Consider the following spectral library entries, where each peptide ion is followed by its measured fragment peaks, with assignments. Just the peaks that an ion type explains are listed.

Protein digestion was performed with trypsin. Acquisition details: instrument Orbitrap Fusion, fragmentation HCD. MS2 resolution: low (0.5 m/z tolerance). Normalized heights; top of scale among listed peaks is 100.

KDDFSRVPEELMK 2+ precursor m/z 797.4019
{129.07, 83} [y1-18] {146.99, 77} [y1] {226.14, 22} [b2-18] {244.13, 16} [b2] {278.14, 74} [y2] {359.11, 18} [b3] {391.25, 40} [y3] {520.26, 26} [y4]
{593.26, 70} [b5] {594.30, 36} [b5+i] {602.48, 58} [b10^2] {658.96, 100} [b11^2] {676.03, 49} [y11^2] {724.51, 55} [b12^2 or y12-18^2] {746.30, 50} [y6] {788.56, 61} [precursor-18^2]
{848.38, 34} [b7] {1074.46, 23} [b9] {1203.47, 44} [b10] {1316.57, 43} [b11] {1317.62, 32} [b11+i] {1447.61, 29} [b12] {1465.74, 20} [y12]
Match confidence: 0.99